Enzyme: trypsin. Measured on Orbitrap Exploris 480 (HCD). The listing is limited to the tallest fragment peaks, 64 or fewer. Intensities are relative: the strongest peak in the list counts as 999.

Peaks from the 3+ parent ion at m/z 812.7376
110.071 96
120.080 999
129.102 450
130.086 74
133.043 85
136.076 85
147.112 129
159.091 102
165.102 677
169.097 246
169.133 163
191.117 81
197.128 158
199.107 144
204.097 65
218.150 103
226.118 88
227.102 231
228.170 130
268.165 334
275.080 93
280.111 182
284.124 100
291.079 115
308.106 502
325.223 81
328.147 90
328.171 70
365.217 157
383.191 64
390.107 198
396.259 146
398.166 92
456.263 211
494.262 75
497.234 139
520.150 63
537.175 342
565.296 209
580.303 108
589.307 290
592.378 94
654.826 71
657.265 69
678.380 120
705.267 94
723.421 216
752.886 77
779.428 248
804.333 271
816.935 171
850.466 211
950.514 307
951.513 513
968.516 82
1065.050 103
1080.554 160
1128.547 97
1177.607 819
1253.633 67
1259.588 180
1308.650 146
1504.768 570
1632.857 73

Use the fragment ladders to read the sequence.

Precursor: m/z 812.7376; charge: 3+; neutral mass: 2435.191 Da.

From a start of water plus a proton (19.018), the y ions read from the C-terminal end:
y1 147.112: +128.094 = K
y2 218.150: +71.038 = A
y3 365.217: +147.067 = F
y4 494.262: +129.045 = E
y5 565.296: +71.034 = A
y6 678.380: +113.084 = L/I
y7 779.428: +101.048 = T
y8 850.466: +71.038 = A
y9 951.513: +101.047 = T
y10 1080.554: +129.041 = E
y11 1177.607: +97.053 = P
y12 1308.650: +131.043 = M
y14 1504.768: +196.118 = a mass that would fit P + V
y15 1632.857: +128.089 = K
MH+ exceeds the last y ion by 803.34, corresponding to a stretch of undetermined residues

b series (read from the N-terminus; start 1.007, a proton):
b2 308.106: +307.099 = a mass that would fit C(+57.02) + F
b4 537.175: +229.069 = a mass that would fit D + N
b6 705.267: +168.092 = a mass that would fit A + P
b7 804.333: +99.066 = V
b ion 1128.547: +324.214 = a stretch of undetermined residues
b ion 1259.588: +131.041 = M

What the steps support is [307.099][229.069][168.092]VK[196.118]MPETATLAEFAK; they leave the rest open. Leu and Ile weigh the same, so both are written L.

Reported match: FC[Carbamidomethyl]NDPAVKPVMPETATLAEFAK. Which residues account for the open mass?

Gap 307.099 -> FC[Carbamidomethyl] (307.099)
Gap 229.069 -> ND (229.070)
Gap 168.092 -> PA (168.090)
Gap 196.118 -> PV (196.121)
Calculated mass 2435.187 Da; observed 2435.191 Da.

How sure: very strong, 99%
Ion assignments: 120.08 Imm-F, 129.10 y1-H2O, 130.09 y1-NH3, 133.04 Imm-C(cam), 147.11 y1, 169.10 internal-PA, 169.13 internal-PV-CO, 197.13 internal-PV, 199.11 internal-PE-CO, 218.15 y2, 227.10 internal-PE, 228.17 internal-VK, 268.17 internal-PAV, 275.08 internal-C[Carbamidomethyl]N, 280.11 a2, 284.12 internal-DPA, 308.11 b2, 325.22 internal-VKP, 328.15 internal-PET, 365.22 y3, 383.19 internal-DPAV, 390.11 internal-C[Carbamidomethyl]ND, 396.26 internal-PAVK, 398.17 internal-NDPA, 456.26 internal-KPVM, 494.26 y4, 520.15 b4-NH3, 537.18 b4, 565.30 y5, 580.30 y11-H2O^2+, 589.31 y11^2+, 592.38 internal-PAVKPV, 654.83 y12^2+, 678.38 y6, 705.27 b6, 752.89 y14^2+, 779.43 y7, 804.33 b7, 816.94 y15^2+, 850.47 y8, 950.51 y18^2+, 951.51 y9, 1065.05 y20^2+, 1080.55 y10, 1128.55 b10, 1177.61 y11, 1259.59 b11, 1308.65 y12, 1504.77 y14, 1632.86 y15